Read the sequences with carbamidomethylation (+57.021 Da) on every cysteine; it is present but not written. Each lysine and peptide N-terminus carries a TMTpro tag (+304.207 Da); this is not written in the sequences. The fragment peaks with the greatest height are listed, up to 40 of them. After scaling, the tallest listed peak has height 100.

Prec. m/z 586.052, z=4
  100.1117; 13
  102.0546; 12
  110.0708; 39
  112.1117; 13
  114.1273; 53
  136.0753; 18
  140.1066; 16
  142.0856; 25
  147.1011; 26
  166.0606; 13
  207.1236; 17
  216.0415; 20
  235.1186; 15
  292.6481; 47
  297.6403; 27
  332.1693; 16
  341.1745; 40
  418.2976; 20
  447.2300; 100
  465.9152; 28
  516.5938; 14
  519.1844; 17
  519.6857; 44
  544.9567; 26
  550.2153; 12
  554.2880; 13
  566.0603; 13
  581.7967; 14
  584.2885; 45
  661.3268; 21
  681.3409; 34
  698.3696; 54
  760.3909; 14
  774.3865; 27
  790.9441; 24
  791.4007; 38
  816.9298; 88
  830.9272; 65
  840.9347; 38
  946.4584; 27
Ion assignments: 447.23 is y5+, 584.29 is y6+ +H, 292.65 is y6++, 681.34 is y7+ +P, 341.17 is y7++, 698.37 is y14++, 465.92 is y14+++, 791.40 is y16++ +GE, 840.93 is y17++ +V, 418.30 is b1+ +L, 661.33 is b2+ +Y[Phospho], 760.39 is b3+ +V, 946.46 is b5+ +GE, 774.39 is b11++, 516.59 is b11+++, 830.93 is b12++ +L, 554.29 is b12+++, 332.17 is y7-H2O++, 581.80 is precursor-NH3++++, 207.12 is internal-PH-CO, 235.12 is internal-PH, 102.05 is E immonium, 110.07 is H immonium, 136.08 is Y immonium, 216.04 is Y(ph) immonium
Matches: {"LY[Phospho]VGEPHRGPGLPHGGTGR": 0.90}
PTMs: phosphorylation on Y2; Molecular formula: C94[13C]7H159N30[15N]2O30P; Explained intensity: 65%; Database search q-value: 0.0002; Protein: Uncharacterized protein C6orf132 (C6orf132, Q5T0Z8)

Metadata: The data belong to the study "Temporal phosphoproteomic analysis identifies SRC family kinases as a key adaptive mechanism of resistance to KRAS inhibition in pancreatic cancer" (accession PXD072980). The sample derives from Homo sapiens. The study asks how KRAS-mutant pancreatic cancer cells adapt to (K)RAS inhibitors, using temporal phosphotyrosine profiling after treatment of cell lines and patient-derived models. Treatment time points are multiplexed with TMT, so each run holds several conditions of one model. Conditions of this sample: strain: Panc 04.03; material: pancreatic cancer cells. Digest: trypsin. Spectra were recorded on Orbitrap Exploris 480 using HCD fragmentation.